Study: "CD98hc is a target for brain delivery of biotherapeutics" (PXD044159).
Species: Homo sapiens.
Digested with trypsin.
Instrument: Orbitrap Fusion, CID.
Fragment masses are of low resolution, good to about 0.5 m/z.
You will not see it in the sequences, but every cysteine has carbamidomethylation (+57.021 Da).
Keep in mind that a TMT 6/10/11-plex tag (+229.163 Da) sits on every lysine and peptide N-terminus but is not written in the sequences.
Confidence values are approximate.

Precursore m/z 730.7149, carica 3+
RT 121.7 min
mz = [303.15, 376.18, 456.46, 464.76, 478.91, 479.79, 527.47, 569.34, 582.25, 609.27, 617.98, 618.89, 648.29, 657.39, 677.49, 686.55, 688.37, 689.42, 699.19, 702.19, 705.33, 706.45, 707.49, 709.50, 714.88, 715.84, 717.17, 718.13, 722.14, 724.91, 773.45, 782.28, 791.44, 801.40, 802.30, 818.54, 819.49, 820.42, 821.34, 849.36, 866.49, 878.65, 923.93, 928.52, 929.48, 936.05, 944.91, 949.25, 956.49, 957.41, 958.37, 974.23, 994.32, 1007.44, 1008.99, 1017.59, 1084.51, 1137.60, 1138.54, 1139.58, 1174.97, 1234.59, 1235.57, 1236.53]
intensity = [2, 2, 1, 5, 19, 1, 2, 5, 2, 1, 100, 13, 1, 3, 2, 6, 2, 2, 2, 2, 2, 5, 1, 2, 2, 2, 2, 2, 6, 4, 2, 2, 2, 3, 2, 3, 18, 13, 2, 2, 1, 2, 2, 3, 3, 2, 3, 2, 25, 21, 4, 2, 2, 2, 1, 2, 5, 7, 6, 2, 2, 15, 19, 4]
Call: AGGGFSLHPPYFNLAEGAR 0.90
Error: +0.4 ppm
Backbone bonds with an ion: 5 of 18
From protein: Laminin subunit alpha-5 (LAMA5, O15230)
Order taken from the database: A1-S6, P10-Y11, F12-R19
Matched peaks: y11 2+ (617.98); b8 (956.49); b8 2+ (478.91); b7 (819.49); y11 (1234.59); y10 (1137.60); y10 13C (1138.54); y12 2+ (686.55); b6 (706.45); y10 2+ (569.34); b7-H2O (801.40); b11 2+ (657.39); a8 (928.52); b9 2+ (527.47); b6 13C (707.49)